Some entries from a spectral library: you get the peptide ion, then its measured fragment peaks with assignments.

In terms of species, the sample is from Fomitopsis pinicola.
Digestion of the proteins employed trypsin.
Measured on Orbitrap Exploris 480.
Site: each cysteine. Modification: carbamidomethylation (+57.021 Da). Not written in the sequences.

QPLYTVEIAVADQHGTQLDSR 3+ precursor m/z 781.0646
136.076 51 immonium Y
201.124 12 int TV
208.108 18 b2-H2O
226.536 55
226.568 35
249.160 16
262.152 100 y2
294.182 14
360.192 12 y6 2+
457.238 24
512.743 12 y9-NH3 2+
568.275 12
614.289 17 y11 2+
699.346 18 y13 2+
699.841 19 y13 2+ iso1
720.370 12
756.383 12
769.392 10
775.064 47 precursor-H2O 3+
776.391 63 y7
811.909 11 b15 2+
813.412 13 b7-H2O
820.405 18 y15 2+
869.940 17 y16 2+
913.452 31 y8
920.464 20 y17 2+
926.498 16 b8-H2O
997.537 17 b9-H2O
1002.490 12
1031.522 11 b19-H2O 2+
1032.018 17 b19-NH3 2+
1041.502 12 y9
1156.536 25 y10
1167.579 20
1169.554 10
1227.566 35 y11
1282.671 15 b12-H2O
1283.657 13 b12-NH3
1326.656 17 y12
1397.701 13 y13
Confidence in the match: near certain, 99%